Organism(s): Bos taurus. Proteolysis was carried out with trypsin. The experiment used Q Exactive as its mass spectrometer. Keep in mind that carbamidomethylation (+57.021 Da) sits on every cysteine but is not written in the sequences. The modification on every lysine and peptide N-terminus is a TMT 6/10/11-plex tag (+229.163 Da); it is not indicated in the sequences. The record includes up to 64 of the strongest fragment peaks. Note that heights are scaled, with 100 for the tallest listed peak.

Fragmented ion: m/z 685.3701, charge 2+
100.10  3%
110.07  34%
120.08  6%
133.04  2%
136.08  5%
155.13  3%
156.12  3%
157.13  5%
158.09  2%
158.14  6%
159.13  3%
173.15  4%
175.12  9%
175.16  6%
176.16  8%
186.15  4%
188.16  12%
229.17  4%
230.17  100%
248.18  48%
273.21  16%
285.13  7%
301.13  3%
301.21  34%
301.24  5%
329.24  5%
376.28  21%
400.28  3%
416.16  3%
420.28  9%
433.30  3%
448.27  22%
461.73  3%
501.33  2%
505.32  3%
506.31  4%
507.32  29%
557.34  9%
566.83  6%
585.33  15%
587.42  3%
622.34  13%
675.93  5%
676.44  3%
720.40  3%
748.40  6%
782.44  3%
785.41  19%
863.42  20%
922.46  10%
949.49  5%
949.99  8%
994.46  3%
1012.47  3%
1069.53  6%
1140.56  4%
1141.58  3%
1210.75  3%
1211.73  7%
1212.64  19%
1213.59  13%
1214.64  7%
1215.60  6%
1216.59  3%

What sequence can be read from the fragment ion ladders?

In neutral form, the 2+ precursor at m/z 685.3701 has a mass of 1368.726 Da.

y ions read from the C-terminal end; the starting point is water plus a proton (19.018):
y1 376.28: +357.26 = K(+229.16)
y2 507.32: +131.04 = M
y3 622.34: +115.02 = D
y4 785.41: +163.07 = Y
y5 922.46: +137.05 = H
y6 1069.53: +147.07 = F
MH+ - last y ion: 300.20 = A with the terminal +229.16

b series, N-terminal residue first, counted from a proton (1.007):
b1 301.21: +300.20 = A with the terminal +229.16
b2 448.27: +147.06 = F
b3 585.33: +137.06 = H
b4 748.40: +163.07 = Y
b5 863.42: +115.02 = D
b6 994.46: +131.04 = M
Step from the final b ion to the whole peptide (MH+ - H2O): 357.26 = K(+229.16)

The spectrum matches AFHYDMK, whose calculated mass is 1368.727 Da.

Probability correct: 0.99
Peak assignments: 110.07 H immonium, 120.08 F immonium, 136.08 Y immonium, 230.17 whole tag, 273.21 a1, 285.13 FH internal, 301.21 b1, 376.28 y1, 416.16 HYD internal, 420.28 a2, 448.27 b2, 461.73 y5^2, 507.32 y2, 557.34 a3, 585.33 b3, 622.34 y3, 720.40 a4, 748.40 b4, 785.41 y4, 863.42 b5, 922.46 y5, 994.46 b6, 1069.53 y6